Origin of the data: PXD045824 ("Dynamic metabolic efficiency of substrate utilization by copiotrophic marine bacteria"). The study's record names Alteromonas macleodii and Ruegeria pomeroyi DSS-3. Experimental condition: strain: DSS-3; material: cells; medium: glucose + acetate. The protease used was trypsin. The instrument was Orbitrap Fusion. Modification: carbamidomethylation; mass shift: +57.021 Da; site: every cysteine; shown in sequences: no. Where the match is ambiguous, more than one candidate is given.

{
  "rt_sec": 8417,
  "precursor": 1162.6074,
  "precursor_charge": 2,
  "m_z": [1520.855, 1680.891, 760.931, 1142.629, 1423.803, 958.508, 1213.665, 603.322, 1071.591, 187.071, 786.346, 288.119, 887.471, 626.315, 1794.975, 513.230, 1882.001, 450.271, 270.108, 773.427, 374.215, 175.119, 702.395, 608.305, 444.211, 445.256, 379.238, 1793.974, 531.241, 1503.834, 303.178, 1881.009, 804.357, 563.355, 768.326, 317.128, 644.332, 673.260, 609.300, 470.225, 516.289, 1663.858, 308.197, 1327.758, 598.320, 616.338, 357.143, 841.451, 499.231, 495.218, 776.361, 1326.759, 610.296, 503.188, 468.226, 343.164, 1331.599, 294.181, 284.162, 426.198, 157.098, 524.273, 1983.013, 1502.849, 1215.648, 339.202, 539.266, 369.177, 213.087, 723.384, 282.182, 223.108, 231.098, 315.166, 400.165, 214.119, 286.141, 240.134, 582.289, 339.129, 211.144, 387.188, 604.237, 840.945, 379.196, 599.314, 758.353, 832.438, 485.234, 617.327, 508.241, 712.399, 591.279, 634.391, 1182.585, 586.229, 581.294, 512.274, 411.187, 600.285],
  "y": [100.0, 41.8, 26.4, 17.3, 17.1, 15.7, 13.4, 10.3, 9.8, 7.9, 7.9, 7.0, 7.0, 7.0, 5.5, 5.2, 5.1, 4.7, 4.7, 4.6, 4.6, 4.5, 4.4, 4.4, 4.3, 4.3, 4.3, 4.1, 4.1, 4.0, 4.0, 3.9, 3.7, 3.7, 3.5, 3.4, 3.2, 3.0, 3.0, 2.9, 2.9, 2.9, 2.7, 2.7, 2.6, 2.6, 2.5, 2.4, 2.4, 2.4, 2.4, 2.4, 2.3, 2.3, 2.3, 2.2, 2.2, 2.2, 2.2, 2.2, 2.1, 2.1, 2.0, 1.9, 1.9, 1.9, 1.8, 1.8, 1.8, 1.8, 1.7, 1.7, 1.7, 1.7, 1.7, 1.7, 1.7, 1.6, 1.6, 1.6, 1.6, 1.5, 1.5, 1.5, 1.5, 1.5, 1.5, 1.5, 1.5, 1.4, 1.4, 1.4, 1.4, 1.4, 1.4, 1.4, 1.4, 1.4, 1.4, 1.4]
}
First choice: GVGETSICPPLAAIANAVSAAAGAR
Probability: 99%
Theoretical neutral mass: 2323.1954 Da
Explained intensity: 82%
Cleavages seen: 22 of 24
Protein match: Xanthine dehydrogenase family protein, large subunit (SPOA0414, Q5LKG7)
Protein positions: 710-734
Organism: Ruegeria pomeroyi
Stretches of unproven order: G1-V2, G23-A24
Peaks accounted for:
m/z 157.098: b2
m/z 175.119: y1
m/z 187.071: int. GE
m/z 211.144: int. PL
m/z 213.087: int. ET-18
m/z 214.119: b3
m/z 231.098: int. ET
m/z 270.108: int. GET-18
m/z 282.182: int. PLA
m/z 286.141: int. VGE
m/z 288.119: int. GET
m/z 303.178: y3
m/z 308.197: int. PPL
m/z 315.166: a4
m/z 343.164: b4
m/z 374.215: y4
m/z 387.188: int. VGET
m/z 426.198: b5-18
m/z 444.211: b5
m/z 445.256: y5
m/z 450.271: int. PPLAA
m/z 468.226: int. ICPP
m/z 513.230: b6-18
m/z 516.289: y6
m/z 531.241: b6
m/z 563.355: int. PPLAAI
m/z 603.322: y7
m/z 626.315: b7-18
m/z 644.332: b7
m/z 702.395: y8
m/z 712.399: y16^2
m/z 760.931: y17^2
m/z 773.427: y9
m/z 776.361: a8
m/z 786.346: b8-18
m/z 804.357: b8
m/z 832.438: y18-17^2
m/z 840.945: y18^2
m/z 841.451: y18^2 isotope
m/z 887.471: y10
m/z 958.508: y11
m/z 1071.591: y12
m/z 1142.629: y13
m/z 1182.585: b12
m/z 1213.665: y14
m/z 1326.759: y15
m/z 1327.758: y15 isotope
m/z 1423.803: y16
m/z 1502.849: y17-18
m/z 1503.834: y17-17
m/z 1520.855: y17
m/z 1663.858: y18-17
m/z 1680.891: y18
m/z 1793.974: y19
m/z 1794.975: y19 isotope
m/z 1881.009: y20
m/z 1882.001: y20 isotope